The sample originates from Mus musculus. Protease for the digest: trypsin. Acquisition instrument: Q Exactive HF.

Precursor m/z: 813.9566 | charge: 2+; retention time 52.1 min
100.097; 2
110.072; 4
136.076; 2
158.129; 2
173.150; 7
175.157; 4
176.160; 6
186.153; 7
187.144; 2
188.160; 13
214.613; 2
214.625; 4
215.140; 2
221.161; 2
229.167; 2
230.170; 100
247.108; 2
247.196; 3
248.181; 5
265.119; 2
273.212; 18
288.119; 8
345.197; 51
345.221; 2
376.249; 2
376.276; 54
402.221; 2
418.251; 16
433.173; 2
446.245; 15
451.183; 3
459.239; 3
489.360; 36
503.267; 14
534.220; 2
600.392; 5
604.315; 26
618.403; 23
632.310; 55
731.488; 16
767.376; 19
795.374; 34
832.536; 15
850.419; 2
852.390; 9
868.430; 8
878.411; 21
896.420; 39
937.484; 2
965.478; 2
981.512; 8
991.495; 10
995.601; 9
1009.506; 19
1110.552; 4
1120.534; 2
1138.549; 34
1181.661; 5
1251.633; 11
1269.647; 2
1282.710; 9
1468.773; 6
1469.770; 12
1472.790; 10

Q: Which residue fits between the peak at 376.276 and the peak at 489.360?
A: The gap amounts to 113.084; the matching residue is leucine or isoleucine (L/I) at residue mass 113.084.

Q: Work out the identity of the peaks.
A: tag ion 230.17, b(4) 632.31, y(1) 376.28, b(1) 345.20, b(6) 896.42, y(2) 489.36, b(8) 1138.55, b(5) 795.37, a(4) 604.32, y(3) 618.40, b(6)-18 878.41, b(7) 1009.51, a(5) 767.38, a(2) 418.25, y(4) 731.49, b(2) 446.25, y(5) 832.54, b(3) 503.27, b(9) 1251.63, b(7)-18 991.50, y(9) 1282.71, y(6) 995.60, a(7) 981.51, internal TGE 288.12, a(6) 868.43, y(8) 1181.66, y(3)-18 600.39, a(8) 1110.55, internal TGEY 451.18, b(8)-18 1120.53, internal TL 215.14, internal YT 265.12, Y immonium 136.08, internal TL-28 187.14, internal YT-18 247.11

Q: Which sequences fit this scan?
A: (tmt)-DTGEYTLELK(tmt) (secure, 99%)

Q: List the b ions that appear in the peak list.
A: b1, b2, b3, b4, b5, b6, b7, b8 and b9.

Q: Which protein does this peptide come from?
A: Titin (Ttn, A2ASS6), residues 31594 to 31603.

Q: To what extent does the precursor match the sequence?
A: Against the calculated m/z of 813.9532, the error is +4.2 ppm.